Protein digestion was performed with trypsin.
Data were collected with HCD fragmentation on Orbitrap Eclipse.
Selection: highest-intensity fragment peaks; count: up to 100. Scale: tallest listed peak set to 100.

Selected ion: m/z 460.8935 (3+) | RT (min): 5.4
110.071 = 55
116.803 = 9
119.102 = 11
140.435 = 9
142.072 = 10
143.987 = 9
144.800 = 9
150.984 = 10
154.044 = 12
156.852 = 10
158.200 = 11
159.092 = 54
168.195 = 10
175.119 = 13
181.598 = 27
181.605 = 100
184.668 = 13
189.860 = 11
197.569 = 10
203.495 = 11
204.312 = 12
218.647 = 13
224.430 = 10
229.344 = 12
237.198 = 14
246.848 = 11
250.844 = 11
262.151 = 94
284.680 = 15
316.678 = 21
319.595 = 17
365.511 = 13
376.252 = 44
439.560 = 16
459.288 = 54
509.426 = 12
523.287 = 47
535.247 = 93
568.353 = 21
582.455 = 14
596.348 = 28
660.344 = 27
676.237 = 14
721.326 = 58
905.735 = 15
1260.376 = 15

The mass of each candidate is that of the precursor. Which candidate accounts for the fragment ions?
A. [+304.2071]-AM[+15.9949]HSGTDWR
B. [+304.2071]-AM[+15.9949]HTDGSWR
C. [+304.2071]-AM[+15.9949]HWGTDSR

Final answer: C, [+304.2071]-AM[+15.9949]HWGTDSR. Matched b and y ions: 5 for A, 5 for B and 7 for C.

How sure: 0.99
Annotated peaks: y1 +R at 175.119 | y2 +S at 262.151 | y5 +GTD at 535.247 | y6 +W at 721.326 | b1 +[+304.2071]-A at 376.252 | b2 +M[+15.9949] at 523.287 | b3 +H at 660.344 | b2-CH4SO at 459.288 | b3-CH4SO at 596.348 | parent-CH4SO+++ at 439.560 | imm. H at 110.071 | imm. W at 159.092